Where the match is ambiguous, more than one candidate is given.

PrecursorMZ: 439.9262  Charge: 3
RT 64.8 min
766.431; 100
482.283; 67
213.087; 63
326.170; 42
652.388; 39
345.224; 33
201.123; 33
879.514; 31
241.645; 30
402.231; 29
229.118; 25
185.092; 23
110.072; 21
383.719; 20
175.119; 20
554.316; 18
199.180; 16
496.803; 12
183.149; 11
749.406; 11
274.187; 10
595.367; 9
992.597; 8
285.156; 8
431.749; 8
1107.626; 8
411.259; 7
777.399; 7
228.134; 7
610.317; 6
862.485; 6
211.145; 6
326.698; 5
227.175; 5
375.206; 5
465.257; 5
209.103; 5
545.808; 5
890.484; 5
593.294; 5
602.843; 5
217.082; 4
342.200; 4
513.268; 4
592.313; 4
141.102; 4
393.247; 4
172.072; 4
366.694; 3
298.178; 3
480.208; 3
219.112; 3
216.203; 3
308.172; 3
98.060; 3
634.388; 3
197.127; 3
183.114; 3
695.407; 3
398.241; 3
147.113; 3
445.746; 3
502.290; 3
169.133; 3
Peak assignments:
- 175.119: y1 +R
- 274.187: y2 +V
- 345.224: y3 +A
- 482.283: y4 +H
- 241.645: y4^2
- 595.367: y5 +I
- 652.388: y6 +G
- 326.698: y6^2
- 766.431: y7 +N
- 383.719: y7^2
- 879.514: y8 +I
- 992.597: y9 +L
- 496.803: y9^2
- 1107.626: y10 +D
- 554.316: y10^2
- 602.843: y11^2 +P
- 402.231: y11^3
- 211.145: b2 +LP
- 326.170: b3 +D
- 465.257: y4-NH3
- 749.406: y7-NH3
- 375.206: y7-NH3^2
- 862.485: y8-NH3
- 431.749: y8-NH3^2
- 545.808: y10-NH3^2
- 183.149: a2
- 298.178: a3
- 172.072: internal NG
- 185.092: internal PD-CO
- 199.180: internal LI-CO
- 201.123: internal DL-CO
- 209.103: internal HA
- 213.087: internal PD
- 227.175: internal LI
- 228.134: internal IN
- 229.118: internal DL
- 285.156: internal ING
- 308.172: internal GIH
- 342.200: internal DLI
- 398.241: internal LING
- 610.317: internal PDLING
- 110.072: imm(H)
Ranked matches:
* LPDLINGIHAVR, probability 0.99
Chemical formula: C59H100N18O16 | Monoisotopic mass: 1316.7565 Da | Precursor error: +0.2 ppm | Share of listed intensity explained: 91% | Backbone bonds with an ion: 11 of 11 | Protein match: Phospho-2-dehydro-3-deoxyheptonate aldolase (IGS65_009270, A0AAX1K274) | Protein's organism: Streptococcus mutans | Order not fixed by the main ion series: none

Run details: Sample species: Streptococcus mutans serotype C. Experimental condition: material: cytoplasmic membrane; medium: Terleckyj defined medium; genotype: wild type. The enzyme used for digestion was trypsin. Instrument used: Q Exactive HF.